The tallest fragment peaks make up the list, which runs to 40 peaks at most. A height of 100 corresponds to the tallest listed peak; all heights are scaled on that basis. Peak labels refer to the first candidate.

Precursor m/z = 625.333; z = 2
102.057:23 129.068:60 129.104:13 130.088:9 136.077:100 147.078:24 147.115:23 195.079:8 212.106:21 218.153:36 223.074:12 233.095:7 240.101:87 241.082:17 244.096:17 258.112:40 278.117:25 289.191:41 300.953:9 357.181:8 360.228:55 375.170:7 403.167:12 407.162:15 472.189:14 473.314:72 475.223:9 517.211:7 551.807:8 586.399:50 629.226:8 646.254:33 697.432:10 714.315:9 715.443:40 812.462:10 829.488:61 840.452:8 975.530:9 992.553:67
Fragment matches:
147.115 → y1
218.153 → y2
289.191 → y3
360.228 → y4
473.314 → y5
586.399 → y6
715.443 → y7
829.488 → y8
992.553 → y9
258.112 → b2
129.104 → y1-H2O
130.088 → y1-NH3
697.432 → y7-H2O
812.462 → y8-NH3
975.530 → y9-NH3
551.807 → y10-H2O²⁺
240.101 → b2-H2O
241.082 → b2-NH3
403.167 → b3-H2O
517.211 → b4-H2O
646.254 → b5-H2O
102.057 → a1
244.096 → int(NE)
278.117 → int(YN)
357.181 → int(NEI)
407.162 → int(YNE)
136.077 → imm. Y
Suggested sequence: EQYNEILAAAK
Match confidence: 99%
Other possibilities: nothing close
Chemical formula: C55H88N14O19 | Stretches of unproven order: E1-Q2

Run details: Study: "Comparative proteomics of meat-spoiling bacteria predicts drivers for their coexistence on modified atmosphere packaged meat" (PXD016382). Conditions of this sample: material: bacterial cells; medium: meat simulation medium; time: exponential growth phase. Proteins were proteolysed with trypsin. Precursors were fragmented using HCD; instrument: Q Exactive HF-X.